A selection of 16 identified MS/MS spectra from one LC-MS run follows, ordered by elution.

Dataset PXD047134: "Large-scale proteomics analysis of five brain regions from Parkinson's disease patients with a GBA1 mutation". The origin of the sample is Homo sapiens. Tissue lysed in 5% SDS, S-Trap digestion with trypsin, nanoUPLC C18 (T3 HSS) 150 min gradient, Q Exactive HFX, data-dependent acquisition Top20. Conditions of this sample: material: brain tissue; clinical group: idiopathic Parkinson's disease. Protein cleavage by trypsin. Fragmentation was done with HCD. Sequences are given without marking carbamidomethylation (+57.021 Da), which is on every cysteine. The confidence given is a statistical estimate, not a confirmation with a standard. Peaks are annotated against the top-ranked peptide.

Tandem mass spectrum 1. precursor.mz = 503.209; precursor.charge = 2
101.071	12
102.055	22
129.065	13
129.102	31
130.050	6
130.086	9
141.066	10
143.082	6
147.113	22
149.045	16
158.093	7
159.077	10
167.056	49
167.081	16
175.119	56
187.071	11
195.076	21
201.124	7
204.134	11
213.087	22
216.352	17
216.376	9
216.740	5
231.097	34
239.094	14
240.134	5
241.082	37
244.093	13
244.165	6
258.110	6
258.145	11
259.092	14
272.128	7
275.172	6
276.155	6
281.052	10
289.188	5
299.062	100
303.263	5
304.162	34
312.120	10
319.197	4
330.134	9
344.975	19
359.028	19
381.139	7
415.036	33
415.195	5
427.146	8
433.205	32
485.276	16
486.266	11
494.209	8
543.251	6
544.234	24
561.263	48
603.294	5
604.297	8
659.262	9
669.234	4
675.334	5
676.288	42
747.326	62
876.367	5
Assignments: 747.326 y(6); 175.119 y(1); 561.263 y(4); 676.288 y(5); 241.082 b(2)-H2O; 231.097 a(2); 304.162 y(2); 433.205 y(3); 544.234 y(4)-NH3; 102.055 a(1); 259.092 b(2); 244.093 internal DQ; 101.071 imm Q; 187.071 internal AD; 312.120 b(3)-H2O; 159.077 internal AD-CO; 330.134 b(3); 659.262 y(5)-NH3; 427.146 b(4)-H2O; 494.209 precursor-H2O++; 272.128 y(4)-H2O++; 158.093 y(1)-NH3; 543.251 y(4)-H2O; 258.110 internal QE; 415.195 y(3)-H2O; 876.367 y(7)
Peptide call: EEADQEER
Confidence: confident
Modifications: none
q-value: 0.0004

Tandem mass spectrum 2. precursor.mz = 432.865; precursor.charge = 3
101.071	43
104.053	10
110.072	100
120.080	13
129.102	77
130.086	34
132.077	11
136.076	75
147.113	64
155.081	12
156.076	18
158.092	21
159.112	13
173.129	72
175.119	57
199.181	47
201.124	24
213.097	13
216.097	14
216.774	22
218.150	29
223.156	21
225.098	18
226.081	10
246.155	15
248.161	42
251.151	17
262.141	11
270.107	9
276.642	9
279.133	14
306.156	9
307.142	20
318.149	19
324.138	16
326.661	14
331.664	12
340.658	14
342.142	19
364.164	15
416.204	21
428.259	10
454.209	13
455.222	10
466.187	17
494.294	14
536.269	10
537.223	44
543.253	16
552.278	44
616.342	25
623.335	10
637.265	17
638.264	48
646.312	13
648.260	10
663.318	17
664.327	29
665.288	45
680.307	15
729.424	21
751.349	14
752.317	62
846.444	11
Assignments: 110.072 imm H; 129.102 y(1)-H2O; 136.076 imm Y; 147.113 y(1); 101.071 a(1); 130.086 y(1)-NH3; 307.142 y(2); 543.253 b(4); 680.307 b(5); 340.658 b(5)++; 454.209 y(3); 120.080 imm F
Peptide call: QREEHYFCK
Confidence: confident
Modifications: only the fixed ones
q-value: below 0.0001
Source protein: ADP-ribose glycohydrolase MACROD1 (MACROD1, Q9BQ69)
Position in protein: 109-117

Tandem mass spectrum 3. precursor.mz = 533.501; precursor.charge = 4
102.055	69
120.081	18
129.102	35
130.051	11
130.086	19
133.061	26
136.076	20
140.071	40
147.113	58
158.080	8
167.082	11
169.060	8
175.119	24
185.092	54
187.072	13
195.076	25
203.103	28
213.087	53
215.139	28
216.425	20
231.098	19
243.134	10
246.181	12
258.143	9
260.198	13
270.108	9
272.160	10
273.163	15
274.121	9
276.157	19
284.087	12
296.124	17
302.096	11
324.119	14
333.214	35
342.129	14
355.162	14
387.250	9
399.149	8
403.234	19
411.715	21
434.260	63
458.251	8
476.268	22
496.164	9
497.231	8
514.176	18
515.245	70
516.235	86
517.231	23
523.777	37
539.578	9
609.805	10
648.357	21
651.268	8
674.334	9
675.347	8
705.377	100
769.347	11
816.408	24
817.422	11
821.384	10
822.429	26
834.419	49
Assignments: 515.245 b(5); 102.055 imm E; 147.113 y(1); 185.092 b(4)-NH3++; 129.102 y(1)-H2O; 130.086 y(1)-NH3; 276.157 y(2); 609.805 y(11)++; 539.578 y(15)+++; 674.334 y(12)++; 258.143 y(2)-H2O; 497.231 b(5)-H2O
Peptide call: KAEGEPGDEGQLEDKGSQEK
Confidence: fairly confident
Modifications: none
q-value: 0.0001
Source protein: Transcription elongation factor A protein-like 6 (TCEAL6, Q6IPX3)
Position in protein: 49-68
Probably mixed in: ETEGDVTSVK/2 at m/z 532.76, with 231.098 b(2); 246.181 y(2); 333.214 y(3); 434.260 y(4); 648.357 y(6); 705.377 y(7); 834.419 y(8)

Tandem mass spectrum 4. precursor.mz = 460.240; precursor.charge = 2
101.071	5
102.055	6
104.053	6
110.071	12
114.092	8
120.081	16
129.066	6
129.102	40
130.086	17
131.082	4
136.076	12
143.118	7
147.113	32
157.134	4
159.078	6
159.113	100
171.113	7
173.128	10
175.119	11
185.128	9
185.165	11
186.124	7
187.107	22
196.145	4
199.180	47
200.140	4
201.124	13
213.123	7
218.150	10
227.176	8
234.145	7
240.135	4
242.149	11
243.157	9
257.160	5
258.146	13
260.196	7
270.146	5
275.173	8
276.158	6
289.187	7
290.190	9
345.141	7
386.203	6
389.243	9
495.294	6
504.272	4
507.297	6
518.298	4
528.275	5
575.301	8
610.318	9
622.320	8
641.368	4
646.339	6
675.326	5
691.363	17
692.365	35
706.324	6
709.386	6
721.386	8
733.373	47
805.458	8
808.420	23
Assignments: 159.113 a(2); 733.373 y(7); 129.102 y(1)-H2O; 147.113 y(1); 187.107 b(2); 130.086 y(1)-NH3; 258.146 y(2)-H2O; 389.243 y(3); 575.301 y(5); 345.141 internal SAAD; 276.158 y(2); 102.055 imm E; 646.339 y(6); 504.272 y(4)
Peptide call: SVSAADLEK
Confidence: confident
Modifications: none
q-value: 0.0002
Source protein: Katanin p60 ATPase-containing subunit A-like 1 (KATNAL1, Q9BW62)
Position in protein: 471-479

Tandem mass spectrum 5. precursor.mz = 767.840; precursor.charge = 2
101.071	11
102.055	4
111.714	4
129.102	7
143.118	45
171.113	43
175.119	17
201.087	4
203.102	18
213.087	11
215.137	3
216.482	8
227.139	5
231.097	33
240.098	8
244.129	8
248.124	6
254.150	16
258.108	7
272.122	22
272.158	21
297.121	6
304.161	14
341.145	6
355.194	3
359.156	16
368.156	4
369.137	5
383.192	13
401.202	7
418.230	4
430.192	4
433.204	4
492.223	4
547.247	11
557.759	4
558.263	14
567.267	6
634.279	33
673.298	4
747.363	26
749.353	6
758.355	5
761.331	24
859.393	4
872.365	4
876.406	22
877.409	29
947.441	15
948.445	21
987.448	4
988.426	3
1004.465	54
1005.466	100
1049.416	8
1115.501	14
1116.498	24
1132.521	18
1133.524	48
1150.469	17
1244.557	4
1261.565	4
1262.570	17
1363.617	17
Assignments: 761.331 y(7); 272.122 b(3); 1150.469 y(10); 101.071 imm Q; 244.129 a(3); 1049.416 y(9); 129.102 y(1)-H2O; 872.365 y(8)-NH3; 102.055 imm E; 673.298 y(12)-NH3++; 492.223 y(4)
Peptide call: DGVITCQPGDSEEK
Confidence: fairly confident
Modifications: only the fixed ones
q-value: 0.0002
Source protein: Protein furry homolog (FRY, Q5TBA9)
Position in protein: 2810-2823
Probably mixed in: AVTEQGAELSNEER/2 at m/z 766.86, with 171.113 b(2); 175.119 y(1); 272.158 b(3); 304.161 y(2); 401.202 b(4); 433.204 y(3); 547.247 y(4); 634.279 y(5); 747.363 y(6); 876.406 y(7); 947.441 y(8); 1004.465 y(9); 1132.521 y(10); 1261.565 y(11)

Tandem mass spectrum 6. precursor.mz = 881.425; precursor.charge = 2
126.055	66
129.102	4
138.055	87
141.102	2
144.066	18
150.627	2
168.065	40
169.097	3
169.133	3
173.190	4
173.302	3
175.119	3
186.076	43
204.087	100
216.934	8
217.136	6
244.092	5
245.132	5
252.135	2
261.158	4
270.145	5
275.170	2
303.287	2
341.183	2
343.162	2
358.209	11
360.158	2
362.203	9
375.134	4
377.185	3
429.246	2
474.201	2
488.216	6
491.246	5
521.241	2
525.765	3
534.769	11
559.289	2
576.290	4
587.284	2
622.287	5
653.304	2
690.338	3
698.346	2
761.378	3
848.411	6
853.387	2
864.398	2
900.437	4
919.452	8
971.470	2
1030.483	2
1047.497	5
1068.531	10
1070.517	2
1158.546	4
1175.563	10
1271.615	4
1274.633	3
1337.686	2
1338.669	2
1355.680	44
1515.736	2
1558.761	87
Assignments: 358.209 y(3); 1175.563 y(12); 919.452 y(10); 848.411 y(9); 488.216 b(4); 217.136 a(2); 1047.497 y(11); 245.132 b(2); 1158.546 y(12)-NH3; 261.158 y(2); 129.102 y(1)-H2O; 1274.633 y(13); 690.338 y(7); 761.378 y(8); 587.284 b(5); 429.246 y(4); 341.183 y(3)-NH3; 559.289 a(5); 360.158 b(3); 1030.483 y(11)-NH3
Peptide call: IMDQVQQASASSSAPNK
Confidence: fairly confident
Modifications: none
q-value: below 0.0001
Source protein: Adenomatous polyposis coli protein (APC, P25054)
Position in protein: 1746-1762

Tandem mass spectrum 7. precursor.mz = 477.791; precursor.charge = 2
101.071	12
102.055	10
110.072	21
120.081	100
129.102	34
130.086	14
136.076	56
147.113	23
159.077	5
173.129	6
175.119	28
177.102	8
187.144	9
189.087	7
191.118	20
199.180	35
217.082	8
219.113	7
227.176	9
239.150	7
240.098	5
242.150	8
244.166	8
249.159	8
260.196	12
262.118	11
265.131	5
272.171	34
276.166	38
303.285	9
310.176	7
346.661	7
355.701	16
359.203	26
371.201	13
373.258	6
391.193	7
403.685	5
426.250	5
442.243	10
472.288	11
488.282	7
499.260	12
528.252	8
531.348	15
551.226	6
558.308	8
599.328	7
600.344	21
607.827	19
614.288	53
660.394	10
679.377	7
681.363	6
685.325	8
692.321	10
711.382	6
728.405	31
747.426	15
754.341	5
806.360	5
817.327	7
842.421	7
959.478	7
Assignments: 199.180 a(2); 728.405 y(6); 175.119 y(1); 359.203 y(3); 600.344 y(5); 355.701 y(6)-H2O++; 101.071 imm Q; 472.288 y(4); 227.176 b(2); 711.382 y(6)-NH3
Peptide call: LLQQLPSR
Confidence: confident
Modifications: none
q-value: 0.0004
Source protein: Leucine-rich repeat LGI family member 4 (LGI4, Q8N135)
Position in protein: 444-451

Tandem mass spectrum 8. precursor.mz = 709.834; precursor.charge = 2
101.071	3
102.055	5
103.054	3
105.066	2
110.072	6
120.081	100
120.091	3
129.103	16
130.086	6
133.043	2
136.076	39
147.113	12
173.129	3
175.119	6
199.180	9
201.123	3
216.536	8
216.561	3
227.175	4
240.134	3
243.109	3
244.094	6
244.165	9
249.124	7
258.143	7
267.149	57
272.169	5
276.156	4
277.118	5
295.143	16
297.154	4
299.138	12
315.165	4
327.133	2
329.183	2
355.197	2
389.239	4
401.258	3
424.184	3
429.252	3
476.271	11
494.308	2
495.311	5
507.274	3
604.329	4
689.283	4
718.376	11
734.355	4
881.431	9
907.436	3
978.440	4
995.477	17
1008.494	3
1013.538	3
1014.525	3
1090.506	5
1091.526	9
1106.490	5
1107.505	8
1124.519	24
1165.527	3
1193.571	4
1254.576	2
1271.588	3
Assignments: 120.081 imm F; 267.149 a(2); 136.076 imm Y; 1124.519 y(9); 995.477 y(8); 129.103 y(1)-H2O; 295.143 b(2); 147.113 y(1); 718.376 y(6); 476.271 y(4); 881.431 y(7); 249.124 internal FE-CO; 258.143 y(2)-H2O; 130.086 y(1)-NH3; 244.094 internal EN; 277.118 internal FE; 102.055 imm E; 604.329 y(5); 389.239 y(3); 276.156 y(2); 101.071 imm Q; 173.129 internal SL-CO; 424.184 b(3); 201.123 internal SL; 1271.588 y(10); 243.109 internal NQ; 329.183 internal QSL
Peptide call: FFENYNQSLEK
Confidence: confident
Modifications: none
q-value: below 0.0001
Source protein: Superkiller complex protein 3 (SKIC3, Q6PGP7)
Position in protein: 1316-1326

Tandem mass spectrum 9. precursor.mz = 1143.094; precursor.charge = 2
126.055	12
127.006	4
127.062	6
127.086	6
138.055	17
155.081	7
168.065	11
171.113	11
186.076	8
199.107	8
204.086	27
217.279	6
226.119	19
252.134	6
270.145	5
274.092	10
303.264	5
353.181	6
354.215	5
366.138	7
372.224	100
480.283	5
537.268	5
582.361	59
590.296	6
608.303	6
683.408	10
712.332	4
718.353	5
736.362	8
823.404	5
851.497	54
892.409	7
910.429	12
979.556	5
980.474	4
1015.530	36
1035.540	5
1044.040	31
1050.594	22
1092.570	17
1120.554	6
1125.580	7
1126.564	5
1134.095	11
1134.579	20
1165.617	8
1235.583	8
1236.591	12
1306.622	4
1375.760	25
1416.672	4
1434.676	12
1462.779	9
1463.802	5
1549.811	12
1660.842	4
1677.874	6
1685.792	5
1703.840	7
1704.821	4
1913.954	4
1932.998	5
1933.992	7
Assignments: 372.224 y(3); 582.361 y(5); 851.497 y(8); 1015.530 y(20)++; 1044.040 y(21)++; 1375.760 y(13); 1050.594 y(10); 1134.579 precursor-NH3++; 226.119 internal QP; 1092.570 y(22)++; 910.429 b(10); 1236.591 b(13) 13C; 1434.676 b(15); 1549.811 y(15); 171.113 a(2); 1134.095 precursor-H2O++; 683.408 y(6); 1462.779 y(14); 1235.583 b(13); 736.362 b(8); 1165.617 y(11); 199.107 b(2); 155.081 internal PG; 1933.992 y(19) 13C; 892.409 b(10)-H2O; 1703.840 b(18); 590.296 b(7)-H2O; 127.086 internal PG-CO; 1120.554 b(12); 353.181 b(4); 608.303 b(7); 252.134 internal PGP; 1677.874 y(16); 979.556 y(9); 1932.998 y(19); 270.145 internal PAT; 480.283 internal PATPL; 537.268 b(6); 1685.792 b(18)-H2O; 354.215 y(3)-H2O; 718.353 b(8)-H2O; 1660.842 y(16)-NH3; 1913.954 b(20); 1416.672 b(15)-H2O; 1306.622 b(14)
Peptide call: TPGPPSAQSSPIDAQPATPLPQK
Confidence: confident
Modifications: none
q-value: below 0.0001
Source protein: Synaptojanin-1 (SYNJ1, O43426)
Position in protein: 1075-1097

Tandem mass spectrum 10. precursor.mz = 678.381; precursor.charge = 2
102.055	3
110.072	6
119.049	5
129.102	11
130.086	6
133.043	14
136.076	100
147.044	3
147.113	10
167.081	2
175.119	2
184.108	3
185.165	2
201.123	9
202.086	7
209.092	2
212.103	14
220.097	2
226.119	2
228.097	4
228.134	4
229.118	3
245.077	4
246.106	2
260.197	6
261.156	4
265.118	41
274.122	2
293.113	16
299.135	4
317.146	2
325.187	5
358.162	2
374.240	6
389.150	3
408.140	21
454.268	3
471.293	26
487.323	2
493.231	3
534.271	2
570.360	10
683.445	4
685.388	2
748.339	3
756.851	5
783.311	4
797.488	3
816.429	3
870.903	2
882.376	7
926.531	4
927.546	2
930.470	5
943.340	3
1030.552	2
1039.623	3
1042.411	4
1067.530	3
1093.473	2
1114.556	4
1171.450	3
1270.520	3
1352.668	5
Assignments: 129.102 y(1)-H2O; 147.113 y(1); 130.086 y(1)-NH3; 374.240 y(3); 299.135 b(4)-H2O; 228.097 b(3)-H2O; 683.445 y(6); 261.156 y(2); 926.531 y(8); 102.055 imm E; 797.488 y(7); 1039.623 y(9); 487.323 y(4); 246.106 b(3); 317.146 b(4)
Peptide call: SGTALENPVLLNK
Confidence: fairly confident
Modifications: none
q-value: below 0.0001
Source protein: Ubiquitin-like modifier-activating enzyme ATG7 (ATG7, O95352)
Position in protein: 118-130
Probably mixed in: YEDICPSTHNMDVPNIK/3 at m/z 678.31, with 260.197 y(2); 293.113 b(2); 408.140 b(3); 471.293 y(4); 570.360 y(5); 685.388 y(6); 816.429 y(7); 930.470 y(8); 1067.530 y(9); 1352.668 y(12)

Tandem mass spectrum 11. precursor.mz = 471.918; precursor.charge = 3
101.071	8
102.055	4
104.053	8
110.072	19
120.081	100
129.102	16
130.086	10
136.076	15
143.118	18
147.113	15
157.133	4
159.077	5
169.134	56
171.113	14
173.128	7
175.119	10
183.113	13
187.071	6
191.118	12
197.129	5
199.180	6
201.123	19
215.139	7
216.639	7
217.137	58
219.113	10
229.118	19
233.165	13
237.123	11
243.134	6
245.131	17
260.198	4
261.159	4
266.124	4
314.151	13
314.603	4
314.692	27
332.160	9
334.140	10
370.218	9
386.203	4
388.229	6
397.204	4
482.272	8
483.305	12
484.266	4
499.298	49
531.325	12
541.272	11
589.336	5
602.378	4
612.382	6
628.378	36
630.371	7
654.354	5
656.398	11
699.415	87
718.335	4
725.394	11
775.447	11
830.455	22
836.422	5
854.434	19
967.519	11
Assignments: 120.081 imm F; 854.434 y(7); 201.123 a(2); 110.072 imm H; 229.118 b(2); 129.102 y(1)-H2O; 147.113 y(1); 541.272 y(4); 967.519 y(8); 725.394 y(6); 130.086 y(1)-NH3; 334.140 internal DAF; 101.071 imm Q; 654.354 y(5); 836.422 y(7)-H2O; 386.203 y(3)-H2O; 102.055 imm E; 484.266 y(8)++
Peptide call: LDAFIEALHQEK
Confidence: confident
Modifications: none
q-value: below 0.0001
Source protein: Dynamin-like GTPase OPA1, mitochondrial (OPA1, O60313)
Position in protein: 949-960
Probably mixed in: IMSIPNLR/2 at m/z 472.27, with 175.119 y(1); 245.131 b(2); 499.298 y(4); 612.382 y(5); 699.415 y(6); 830.455 y(7)

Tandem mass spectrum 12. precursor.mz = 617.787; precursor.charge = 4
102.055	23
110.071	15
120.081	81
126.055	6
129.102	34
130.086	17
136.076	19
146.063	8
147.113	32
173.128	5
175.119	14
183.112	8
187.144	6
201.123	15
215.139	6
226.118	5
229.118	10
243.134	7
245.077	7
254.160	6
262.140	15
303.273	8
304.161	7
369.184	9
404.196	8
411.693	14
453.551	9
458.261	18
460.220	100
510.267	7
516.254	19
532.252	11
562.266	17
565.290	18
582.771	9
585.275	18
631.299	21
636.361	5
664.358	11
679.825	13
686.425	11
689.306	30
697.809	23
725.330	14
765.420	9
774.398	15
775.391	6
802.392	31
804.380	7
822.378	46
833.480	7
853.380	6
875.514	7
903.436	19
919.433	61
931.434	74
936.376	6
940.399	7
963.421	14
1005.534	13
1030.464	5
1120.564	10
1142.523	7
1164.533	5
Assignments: 120.081 imm F; 129.102 y(1)-H2O; 147.113 y(1); 102.055 imm E; 631.299 y(10)++; 136.076 imm Y; 130.086 y(1)-NH3; 110.071 imm H; 963.421 b(8); 679.825 y(11)++; 532.252 y(4); 453.551 y(11)+++; 582.771 y(9)++; 1164.533 y(9)
Peptide call: FTFHSVEDFPPPDEYKPCQK
Confidence: fairly confident
Modifications: only the fixed ones
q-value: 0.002
Source protein: WAS/WASL-interacting protein family member 3 (WIPF3, A6NGB9)
Position in protein: 423-442

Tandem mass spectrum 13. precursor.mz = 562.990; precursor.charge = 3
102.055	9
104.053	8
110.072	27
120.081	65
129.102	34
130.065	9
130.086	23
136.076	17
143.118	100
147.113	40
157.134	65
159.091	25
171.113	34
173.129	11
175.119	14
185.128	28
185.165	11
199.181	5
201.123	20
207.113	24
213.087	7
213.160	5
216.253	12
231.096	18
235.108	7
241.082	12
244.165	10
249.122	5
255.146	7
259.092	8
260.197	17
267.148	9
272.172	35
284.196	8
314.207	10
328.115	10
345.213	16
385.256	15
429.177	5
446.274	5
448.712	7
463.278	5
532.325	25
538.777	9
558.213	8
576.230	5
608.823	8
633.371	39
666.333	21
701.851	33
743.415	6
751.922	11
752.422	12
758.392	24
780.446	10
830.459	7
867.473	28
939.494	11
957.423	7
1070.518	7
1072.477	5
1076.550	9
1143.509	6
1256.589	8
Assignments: 157.134 a(2); 147.113 y(1); 129.102 y(1)-H2O; 185.128 b(2); 110.072 imm H; 130.086 y(1)-NH3; 345.213 y(3); 752.422 y(14)++ 13C; 751.922 y(14)++; 939.494 y(9); 314.207 internal LSL; 244.165 a(3); 538.777 y(10)++; 1076.550 y(10)
Peptide call: ALSLLLHAADISHPTK
Confidence: fairly confident
Modifications: none
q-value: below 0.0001
Source protein: Dual specificity calcium/calmodulin-dependent 3',5'-cyclic nucleotide phosphodiesterase 1B (PDE1B, Q01064)
Position in protein: 361-376
Probably mixed in: EESFTFIPR/2 at m/z 563.28, with 175.119 y(1); 259.092 b(2); 272.172 y(2); 385.256 y(3); 532.325 y(4); 633.371 y(5); 780.446 y(6); 867.473 y(7)

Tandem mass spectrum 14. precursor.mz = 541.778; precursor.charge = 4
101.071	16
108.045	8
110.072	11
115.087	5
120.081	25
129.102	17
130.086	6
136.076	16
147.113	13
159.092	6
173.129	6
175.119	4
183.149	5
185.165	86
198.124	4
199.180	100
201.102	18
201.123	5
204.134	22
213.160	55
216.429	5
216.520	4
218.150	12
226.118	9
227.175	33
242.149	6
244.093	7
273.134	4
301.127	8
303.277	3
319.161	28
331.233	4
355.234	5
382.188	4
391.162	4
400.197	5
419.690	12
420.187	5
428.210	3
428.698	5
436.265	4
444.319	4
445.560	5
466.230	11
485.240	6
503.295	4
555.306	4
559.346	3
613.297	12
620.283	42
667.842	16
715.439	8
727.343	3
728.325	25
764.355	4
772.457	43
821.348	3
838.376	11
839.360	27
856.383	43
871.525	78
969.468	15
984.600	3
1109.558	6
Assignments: 620.283 b(5); 120.081 imm F; 129.102 y(1)-H2O; 667.842 y(11)++; 136.076 imm Y; 101.071 imm Q; 147.113 y(1); 218.150 y(2); 110.072 imm H; 301.127 b(2); 130.086 y(1)-NH3; 1109.558 y(9); 159.092 imm W; 445.560 y(11)+++; 201.123 y(2)-NH3; 400.197 b(3); 382.188 b(3)-H2O; 273.134 a(2); 503.295 y(4)
Peptide call: HYVYGPLPQSFDKEWVAK
Confidence: fairly confident
Modifications: none
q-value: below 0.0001
Source protein: Cytochrome c oxidase subunit 4 isoform 1, mitochondrial (COX4I1, P13073)
Position in protein: 123-140
Probably mixed in: VIVGGVDLLAK/2 at m/z 542.34, with 213.160 b(2); 331.233 y(3); 444.319 y(4); 559.346 y(5); 772.457 y(8); 871.525 y(9); 984.600 y(10)

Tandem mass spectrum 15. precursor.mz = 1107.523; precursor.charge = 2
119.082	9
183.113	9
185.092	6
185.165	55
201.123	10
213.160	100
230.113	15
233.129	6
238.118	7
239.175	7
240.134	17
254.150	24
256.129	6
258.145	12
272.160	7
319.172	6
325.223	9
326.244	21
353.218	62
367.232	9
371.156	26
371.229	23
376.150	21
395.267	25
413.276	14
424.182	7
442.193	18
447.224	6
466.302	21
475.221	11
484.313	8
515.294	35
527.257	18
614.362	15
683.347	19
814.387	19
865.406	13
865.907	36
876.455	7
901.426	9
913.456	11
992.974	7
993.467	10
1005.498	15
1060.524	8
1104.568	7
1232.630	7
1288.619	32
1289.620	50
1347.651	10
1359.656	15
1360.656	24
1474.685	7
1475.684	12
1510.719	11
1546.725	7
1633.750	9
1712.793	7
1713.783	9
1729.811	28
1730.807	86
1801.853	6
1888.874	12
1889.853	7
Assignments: 515.294 y(5); 614.362 y(6); 230.113 b(2); 1005.498 y(9); 1510.719 y(13); 1347.651 y(12); 993.467 y(17)++ 13C; 876.455 y(8); 1104.568 y(10); 992.974 y(17)++; 1232.630 y(11); 319.172 y(3)
Peptide call: TQPYDVYDQVEFDVPVGSR
Confidence: fairly confident
Modifications: none
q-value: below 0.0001
Source protein: NADH dehydrogenase [ubiquinone] iron-sulfur protein 2, mitochondrial (NDUFS2, O75306)
Position in protein: 305-323

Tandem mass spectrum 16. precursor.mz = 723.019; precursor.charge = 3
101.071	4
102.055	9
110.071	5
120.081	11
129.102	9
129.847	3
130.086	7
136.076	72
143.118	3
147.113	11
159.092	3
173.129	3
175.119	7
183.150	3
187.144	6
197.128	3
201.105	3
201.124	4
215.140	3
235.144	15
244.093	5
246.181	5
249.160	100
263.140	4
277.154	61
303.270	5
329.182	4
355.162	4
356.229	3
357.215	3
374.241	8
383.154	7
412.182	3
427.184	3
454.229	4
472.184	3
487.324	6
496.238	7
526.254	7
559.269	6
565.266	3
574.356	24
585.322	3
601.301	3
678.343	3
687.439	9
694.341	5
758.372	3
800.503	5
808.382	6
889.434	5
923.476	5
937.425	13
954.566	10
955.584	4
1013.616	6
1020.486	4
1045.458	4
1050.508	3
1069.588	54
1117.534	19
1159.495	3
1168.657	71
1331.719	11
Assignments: 1117.534 y(9); 937.425 b(9); 147.113 y(1); 129.102 y(1)-H2O; 102.055 imm E; 130.086 y(1)-NH3; 526.254 b(5); 808.382 b(8); 559.269 y(9)++; 889.434 y(7); 694.341 b(7); 1020.486 y(8); 159.092 imm W; 197.128 b(2); 758.372 y(6)-NH3; 1050.508 b(10)
Peptide call: VPAEEPANELPMNEIEAWK
Confidence: fairly confident
Modifications: none
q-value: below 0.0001
Source protein: 5'-3' exonuclease PLD3 (PLD3, Q8IV08)
Position in protein: 12-30